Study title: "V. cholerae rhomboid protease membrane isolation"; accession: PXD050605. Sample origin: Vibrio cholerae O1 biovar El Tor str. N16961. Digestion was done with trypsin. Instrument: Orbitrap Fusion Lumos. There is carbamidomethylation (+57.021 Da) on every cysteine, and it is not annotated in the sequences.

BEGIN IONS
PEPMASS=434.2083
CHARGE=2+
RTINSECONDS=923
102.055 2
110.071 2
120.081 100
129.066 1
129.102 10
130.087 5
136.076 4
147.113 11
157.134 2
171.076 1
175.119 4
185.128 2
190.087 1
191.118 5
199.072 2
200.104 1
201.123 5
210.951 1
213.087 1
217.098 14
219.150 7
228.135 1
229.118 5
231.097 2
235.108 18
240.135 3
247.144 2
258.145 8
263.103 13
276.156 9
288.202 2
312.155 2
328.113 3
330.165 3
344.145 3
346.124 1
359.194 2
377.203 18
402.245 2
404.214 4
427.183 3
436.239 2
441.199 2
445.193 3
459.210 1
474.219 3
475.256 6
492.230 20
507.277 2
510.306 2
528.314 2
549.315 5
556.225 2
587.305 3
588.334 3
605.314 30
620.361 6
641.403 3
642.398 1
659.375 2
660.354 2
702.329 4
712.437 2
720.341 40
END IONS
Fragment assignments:
mz,ion
147.113,y1 +K
276.156,y2 +E
377.203,y3 +T
492.230,y4 +D
605.314,y5 +I
720.341,y6 +D
263.103,b2 +FD
129.102,y1-H2O
130.087,y1-NH3
258.145,y2-H2O
359.194,y3-H2O
474.219,y4-H2O
587.305,y5-H2O
702.329,y6-H2O
235.108,a2
201.123,internal-DI-CO
213.087,internal-TE-H2O
229.118,internal-DI
231.097,internal-TE
312.155,internal-IDT-H2O
328.113,internal-DTE-H2O
330.165,internal-IDT
344.145,internal-DID
346.124,internal-DTE
445.193,internal-DIDT
459.210,internal-IDTE
102.055,imm(E)
120.081,imm(F)
Peptide call: FDIDTEK, 0.99
PTMs: none
Monoisotopic mass: 866.4022 Da
Matched intensity: 75%
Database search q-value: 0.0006
Source protein: Pyruvate dehydrogenase E1 component (VC_2414, Q9KPF4)
Neutral mass: 866.402 Da